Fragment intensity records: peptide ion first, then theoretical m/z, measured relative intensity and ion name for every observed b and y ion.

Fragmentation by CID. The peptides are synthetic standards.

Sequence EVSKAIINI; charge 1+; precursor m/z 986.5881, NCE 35
316.150 1 b(3)
359.229 1 y(3)
444.245 9 b(4)
472.313 1 y(4)
515.282 17 b(5)
543.350 2 y(5)
628.366 66 b(6)
671.445 14 y(6)
741.451 100 b(7)
758.477 21 y(7)
855.493 37 b(8)
857.545 4 y(8)

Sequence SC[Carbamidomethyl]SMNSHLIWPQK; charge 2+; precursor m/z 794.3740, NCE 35
248.070 2 b(2)
275.171 6 y(2)
335.102 6 b(3)
372.224 49 y(3)
392.739 6 y(6) 2+
459.184 3 b(8) 2+
461.269 8 y(7) 2+
466.142 4 b(4)
558.303 64 y(4)
580.185 8 b(5)
627.327 14 y(10) 2+
657.292 5 b(11) 2+
667.217 5 b(6)
670.843 14 y(11) 2+
671.388 25 y(5)
721.321 22 b(12) 2+
784.472 100 y(6)
804.276 5 b(7)
917.360 24 b(8)
921.531 9 y(7)
1008.562 16 y(8)
1030.444 65 b(9)
1122.605 8 y(9)
1216.524 94 b(10)
1253.646 4 y(10)
1313.577 7 b(11)
1340.678 12 y(11)
1441.635 14 b(12)

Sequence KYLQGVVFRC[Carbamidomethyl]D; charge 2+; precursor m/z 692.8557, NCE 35
292.166 7 b(2)
294.075 4 y(2)
394.737 1 b(7) 2+
398.195 2 y(6) 2+
405.250 11 b(3)
426.705 1 y(7) 2+
450.177 17 y(3)
468.271 1 b(8) 2+
490.735 2 y(8) 2+
533.308 6 b(4)
546.322 15 b(9) 2+
547.277 2 y(9) 2+
590.330 2 b(5)
597.245 40 y(4)
626.337 23 b(10) 2+
628.808 4 y(10) 2+
689.398 1 b(6)
696.313 6 y(5)
788.466 14 b(7)
795.382 17 y(6)
852.403 100 y(7)
935.535 10 b(8)
980.462 45 y(8)
1091.636 6 b(9)
1093.546 68 y(9)
1251.667 1 b(10)
1256.609 47 y(10)

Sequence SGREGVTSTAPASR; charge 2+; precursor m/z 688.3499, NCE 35
262.151 42 y(2)
301.162 12 b(3)
333.188 1 y(3)
344.175 1 b(7) 2+
345.182 1 y(7) 2+
395.706 4 y(8) 2+
430.204 41 b(4)
430.241 41 y(4)
438.215 1 b(9) 2+
473.733 2 b(10) 2+
473.751 2 y(10) 2+
487.226 2 b(5)
501.278 13 y(5)
522.259 1 b(11) 2+
538.273 1 y(11) 2+
557.778 1 b(12) 2+
586.294 10 b(6)
601.294 2 b(13) 2+
602.326 13 y(6)
616.323 9 y(12) 2+
774.374 3 b(8)
790.405 55 y(8)
875.422 11 b(9)
889.474 12 y(9)
946.459 100 b(10)
946.495 100 y(10)
1043.512 1 b(11)
1075.538 23 y(11)
1114.549 28 b(12)
1201.581 18 b(13)
1231.639 1 y(12)

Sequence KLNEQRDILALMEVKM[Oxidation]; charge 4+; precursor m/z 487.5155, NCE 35
166.053 2 y(1)
197.112 1 y(3) 2+
242.186 1 b(2)
243.140 1 b(4) 2+
257.149 1 b(6) 3+
261.633 6 y(4) 2+
294.148 4 y(2)
295.491 1 b(7) 3+
307.169 1 b(5) 2+
327.153 30 y(5) 2+
333.186 1 b(8) 3+
356.229 1 b(3)
370.880 1 b(9) 3+
383.696 11 y(6) 2+
385.219 1 b(6) 2+
393.217 19 y(3)
394.559 6 b(10) 3+
419.214 2 y(7) 2+
432.254 6 b(11) 3+
442.733 1 b(7) 2+
445.577 1 y(11) 3+
475.756 7 y(8) 2+
475.934 7 b(12) 3+
488.263 1 y(12) 3+
499.275 2 b(8) 2+
522.259 47 y(4)
531.278 1 y(13) 3+
532.298 1 y(9) 2+
551.971 3 b(14) 3+
555.817 6 b(9) 2+
569.292 1 y(14) 3+
589.812 1 y(10) 2+
591.336 68 b(10) 2+
594.670 3 b(15) 3+
606.987 1 y(15) 3+
613.330 1 b(5)
647.878 100 b(11) 2+
653.300 31 y(5)
713.398 27 b(12) 2+
766.384 1 y(6)
769.432 1 b(6)
777.919 7 b(13) 2+
796.413 1 y(13) 2+
827.453 7 b(14) 2+
837.421 1 y(7)
853.434 1 y(14) 2+
884.458 1 b(7)
891.501 1 b(15) 2+
950.505 1 y(8)
997.543 1 b(8)
1063.589 1 y(9)
1110.627 1 b(9)
1178.616 1 y(10)

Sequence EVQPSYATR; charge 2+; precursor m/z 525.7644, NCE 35
175.119 3 y(1)
229.118 3 b(2)
276.167 7 y(2)
299.153 1 y(5) 2+
347.204 83 y(3)
347.680 83 y(6) 2+
357.177 14 b(3)
411.709 20 y(7) 2+
454.230 1 b(4)
461.243 2 y(8) 2+
510.267 13 y(4)
541.262 1 b(5)
597.299 2 y(5)
694.352 100 y(6)
704.325 5 b(6)
775.362 3 b(7)
822.410 9 y(7)
876.410 2 b(8)
921.479 1 y(8)

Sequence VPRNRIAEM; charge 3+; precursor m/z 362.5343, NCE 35
150.058 8 y(1)
177.118 1 b(3) 2+
197.128 1 b(2)
234.140 1 b(4) 2+
279.101 1 y(2)
310.165 1 y(5) 2+
312.190 1 b(5) 2+
350.138 2 y(3)
353.230 1 b(3)
368.732 1 b(6) 2+
404.251 8 b(7) 2+
445.237 1 y(7) 2+
463.222 1 y(4)
468.772 100 b(8) 2+
493.764 10 y(8) 2+
623.374 1 b(5)
736.458 1 b(6)

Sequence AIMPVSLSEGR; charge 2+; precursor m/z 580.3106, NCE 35
175.119 1 y(1)
185.128 6 b(2)
232.140 2 y(2)
316.169 14 b(3)
324.669 1 y(6) 2+
361.183 2 y(3)
374.203 1 y(7) 2+
413.222 1 b(4)
422.730 42 y(8) 2+
448.215 8 y(4)
488.250 75 y(9) 2+
512.290 3 b(5)
544.792 1 y(10) 2+
561.299 4 y(5)
599.322 2 b(6)
648.331 8 y(6)
712.406 5 b(7)
747.400 2 y(7)
799.438 2 b(8)
844.452 100 y(8)
928.481 1 b(9)
975.493 18 y(9)
985.502 1 b(10)

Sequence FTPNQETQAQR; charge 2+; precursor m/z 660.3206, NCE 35
249.123 8 b(2)
302.164 1 y(5) 2+
303.178 8 y(2)
346.176 1 b(3)
366.685 1 y(6) 2+
430.715 1 y(7) 2+
460.219 1 b(4)
487.736 3 y(8) 2+
536.263 100 y(9) 2+
586.786 19 y(10) 2+
588.278 4 b(5)
603.321 29 y(5)
717.320 5 b(6)
732.363 28 y(6)
818.368 2 b(7)
860.422 20 y(7)
946.427 5 b(8)
974.465 16 y(8)
1017.464 3 b(9)
1071.518 44 y(9)
1145.522 5 b(10)
1172.565 1 y(10)

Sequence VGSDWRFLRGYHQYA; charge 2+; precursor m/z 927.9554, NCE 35
359.156 1 b(4)
381.177 1 y(3)
481.248 1 b(8) 2+
504.257 1 y(8) 2+
518.236 1 y(4)
545.235 1 b(5)
559.299 3 b(9) 2+
655.841 1 y(10) 2+
669.341 1 b(11) 2+
681.299 1 y(5)
701.337 1 b(6)
737.871 6 b(12) 2+
738.321 6 y(6)
748.881 100 y(11) 2+
801.900 2 b(13) 2+
806.394 2 y(12) 2+
848.405 2 b(7)
849.910 1 y(13) 2+
878.421 2 y(14) 2+
883.432 9 b(14) 2+
894.422 3 y(7)
961.489 1 b(8)
1007.506 1 y(8)
1117.590 2 b(9)
1154.574 4 y(9)
1174.612 1 b(10)
1310.675 1 y(10)
1337.675 1 b(11)
1474.734 1 b(12)
1602.792 1 b(13)

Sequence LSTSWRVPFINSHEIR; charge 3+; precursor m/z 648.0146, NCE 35
201.123 5 b(2)
209.126 1 y(3) 2+
288.203 19 y(2)
302.171 2 b(3)
321.172 4 y(5) 2+
366.195 3 b(6) 2+
378.193 8 y(6) 2+
389.203 50 b(4)
415.730 2 b(7) 2+
417.246 15 y(3)
434.735 12 y(7) 2+
464.256 16 b(8) 2+
508.270 20 y(8) 2+
537.790 62 b(9) 2+
554.305 25 y(4)
556.796 38 y(9) 2+
575.282 75 b(5)
594.332 18 b(10) 2+
606.330 18 y(10) 2+
641.337 31 y(5)
684.381 21 y(11) 2+
731.383 14 b(6)
755.379 47 y(6)
763.399 14 b(13) 2+
777.420 39 y(12) 2+
820.936 59 y(13) 2+
827.920 29 b(14) 2+
830.452 18 b(7)
868.464 11 y(7)
871.460 100 y(14) 2+
884.462 17 b(15) 2+
914.976 99 y(15) 2+
927.505 69 b(8)
1015.532 6 y(8)
1074.573 33 b(9)
1112.585 7 y(9)
1187.657 5 b(10)
1211.653 2 y(10)
1301.700 1 b(11)
1388.732 1 b(12)

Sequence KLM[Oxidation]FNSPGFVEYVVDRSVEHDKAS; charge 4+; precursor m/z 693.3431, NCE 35
195.114 1 b(3) 2+
229.442 2 y(6) 3+
242.186 1 b(2)
262.464 2 y(7) 3+
279.138 1 y(5) 2+
305.182 2 y(3)
343.509 1 y(9) 3+
343.659 1 y(6) 2+
369.186 6 b(6) 2+
389.222 5 b(3)
393.193 1 y(7) 2+
420.209 3 y(4)
436.709 1 y(8) 2+
446.223 2 b(8) 2+
447.897 2 y(12) 3+
502.251 10 y(13) 3+
514.760 10 y(9) 2+
519.758 6 b(9) 2+
536.290 5 b(4)
545.265 8 y(14) 3+
557.268 7 y(5)
569.292 14 b(10) 2+
572.273 8 y(10) 2+
578.288 18 y(15) 3+
621.807 26 y(11) 2+
627.311 15 y(16) 3+
633.654 14 b(16) 3+
633.813 14 b(11) 2+
646.318 4 y(17) 3+
650.333 10 b(5)
662.664 10 b(17) 3+
671.341 43 y(12) 2+
678.669 40 y(18) 3+
686.310 2 y(6)
707.680 5 y(19) 3+
715.345 8 b(12) 2+
737.365 15 b(6)
738.701 6 b(19) 3+
752.873 78 y(13) 2+
764.879 11 b(13) 2+
784.388 5 b(20) 3+
785.379 5 y(7)
794.717 3 y(21) 3+
814.413 5 b(14) 2+
817.394 100 y(14) 2+
822.730 5 b(21) 3+
834.418 2 b(7)
843.729 5 y(22) 3+
865.428 7 b(22) 3+
866.929 50 y(15) 2+
872.411 5 y(8)
881.423 16 y(23) 3+
889.107 16 b(23) 3+
891.439 21 b(8)
940.463 12 y(16) 2+
968.974 22 y(17) 2+
993.493 4 b(17) 2+
1017.500 23 y(18) 2+
1028.512 2 y(9)
1038.508 19 b(9)
1043.027 2 b(18) 2+
1061.016 2 y(19) 2+
1107.549 3 b(19) 2+
1118.037 2 y(20) 2+
1137.576 6 b(10)
1143.539 1 y(10)
1191.572 2 y(21) 2+
1233.592 1 b(21) 2+
1242.607 1 y(11)
1266.619 3 b(11)
1297.639 1 b(22) 2+
1429.682 1 b(12)

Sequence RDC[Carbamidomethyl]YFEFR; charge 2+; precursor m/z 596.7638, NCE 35
175.119 3 y(1)
272.135 5 b(2)
322.187 78 y(2)
371.652 1 b(5) 2+
381.184 1 y(5) 2+
432.166 2 b(3)
436.174 1 b(6) 2+
451.230 1 y(3)
461.200 1 y(6) 2+
509.708 1 b(7) 2+
598.298 1 y(4)
742.298 12 b(5)
761.362 3 y(5)
871.340 100 b(6)
921.392 12 y(6)
1018.409 11 b(7)
1036.419 7 y(7)